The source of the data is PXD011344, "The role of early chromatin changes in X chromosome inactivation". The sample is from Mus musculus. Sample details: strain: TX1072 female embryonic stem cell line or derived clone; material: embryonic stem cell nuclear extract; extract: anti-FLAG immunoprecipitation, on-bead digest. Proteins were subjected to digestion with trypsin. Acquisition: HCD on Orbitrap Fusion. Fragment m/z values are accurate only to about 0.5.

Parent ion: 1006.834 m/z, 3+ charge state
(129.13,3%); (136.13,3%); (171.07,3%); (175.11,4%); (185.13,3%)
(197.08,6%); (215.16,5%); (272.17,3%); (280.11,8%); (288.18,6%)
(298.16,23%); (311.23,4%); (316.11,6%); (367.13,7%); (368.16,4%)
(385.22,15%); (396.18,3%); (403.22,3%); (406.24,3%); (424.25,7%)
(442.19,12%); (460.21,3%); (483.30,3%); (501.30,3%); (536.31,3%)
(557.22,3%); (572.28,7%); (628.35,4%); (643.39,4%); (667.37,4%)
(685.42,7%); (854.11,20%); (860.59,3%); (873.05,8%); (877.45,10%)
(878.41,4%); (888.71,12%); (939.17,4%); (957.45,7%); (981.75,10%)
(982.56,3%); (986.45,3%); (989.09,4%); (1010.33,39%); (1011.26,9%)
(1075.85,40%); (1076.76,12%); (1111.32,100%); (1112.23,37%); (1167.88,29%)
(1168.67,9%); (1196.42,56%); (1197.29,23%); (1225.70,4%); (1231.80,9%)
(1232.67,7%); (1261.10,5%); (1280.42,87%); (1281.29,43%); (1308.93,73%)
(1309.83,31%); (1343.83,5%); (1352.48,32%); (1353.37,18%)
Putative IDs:
* [Acetyl]-ATTSGPAGIAMGSVGSLLERQDFSPEELR (prob. 99%)
Modifications: acetylation on the N-terminus; Elemental formula: C128H208N36O46S; Monoisotopic mass: 3017.4764 Da; Matched intensity: 67%; Source protein: NEDD4-binding protein 3 (N4bp3, Q8C7U1); Taxon: Mus musculus; Neutral mass: 3017.480 Da; Order not shown by the fragments: A1-T2, S13-V14, G15-D22, F23-S24, P25-L28
Fragment matches: y1 (175.11), y5 (643.39), y7 (877.45), y15²⁺ (888.71), y17²⁺ (981.75), y18²⁺ (1010.33), y19²⁺ (1075.85), y20²⁺ (1111.32), y21²⁺ (1167.88), y22²⁺ (1196.42), y23²⁺ (1231.80), y24²⁺ (1280.42), y24³⁺ (854.11), y25²⁺ (1308.93), y25³⁺ (873.05), y26²⁺ (1352.48), b2 (215.16), b3 (316.11), b4 (403.22), b5 (460.21), b6 (557.22), b7 (628.35), b2-H2O (197.08), b3-H2O (298.16), b4-H2O (385.22), b5-H2O (442.19), b8-H2O (667.37), y7+i (878.41)